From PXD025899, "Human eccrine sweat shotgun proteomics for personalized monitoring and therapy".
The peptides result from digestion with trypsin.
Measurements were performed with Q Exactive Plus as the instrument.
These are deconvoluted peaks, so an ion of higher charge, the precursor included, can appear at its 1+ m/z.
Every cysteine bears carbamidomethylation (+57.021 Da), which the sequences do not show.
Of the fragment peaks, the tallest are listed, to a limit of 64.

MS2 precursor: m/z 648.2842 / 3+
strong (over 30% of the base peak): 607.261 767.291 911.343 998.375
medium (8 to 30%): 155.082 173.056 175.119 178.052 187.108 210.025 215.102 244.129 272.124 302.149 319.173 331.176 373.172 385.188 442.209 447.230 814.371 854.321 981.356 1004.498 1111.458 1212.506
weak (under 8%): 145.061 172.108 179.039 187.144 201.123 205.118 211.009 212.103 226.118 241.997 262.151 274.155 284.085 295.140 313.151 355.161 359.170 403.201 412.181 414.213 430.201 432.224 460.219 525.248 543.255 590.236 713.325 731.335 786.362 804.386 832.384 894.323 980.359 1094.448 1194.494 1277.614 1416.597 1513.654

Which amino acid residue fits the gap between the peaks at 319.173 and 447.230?
The peaks are 128.057 apart, matching glutamine (Q) with residue mass 128.059.

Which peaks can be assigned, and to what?
175.119 (y1+ +R), 262.151 (y2+ +S), 319.173 (y3+ +G), 447.230 (y4+ +Q), 607.261 (y5+ +C), 767.291 (y6+ +C), 854.321 (y7+ +S), 911.343 (y8+ +G), 998.375 (y9+ +S), 1111.458 (y10+ +L), 1212.506 (y11+ +T), 1416.597 (y13+ +GF), 1513.654 (y14+ +P), 173.056 (b2+ +DG), 272.124 (b3+ +V), 373.172 (b4+ +T), 731.335 (b8+), 832.384 (b9+ +T), 302.149 (y3-NH3+), 590.236 (y5-NH3+), 894.323 (y8-NH3+), 980.359 (y9-H2O+), 981.356 (y9-NH3+), 1194.494 (y11-H2O+), 355.161 (b4-H2O+), 412.181 (b5-H2O+), 713.325 (b8-H2O+), 814.371 (b9-H2O+), 145.061 (a2+), 244.129 (a3+), 804.386 (a9+), 155.082 (int GP), 201.123 (int VT), 212.103 (int GPG), 313.151 (int TGPG), 359.170 (int GPGF)

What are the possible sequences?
{"DGVTGPGFTLSGSCCQGSR": 0.99}

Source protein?
Ly6/PLAUR domain-containing protein 3 (LYPD3, O95274), residues 202 to 220.

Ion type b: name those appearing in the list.
b2, b3, b4, b8 and b9.

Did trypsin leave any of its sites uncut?
Missed sites: 0.

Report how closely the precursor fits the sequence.
Theoretical m/z 648.2842; mass error -0.1 ppm.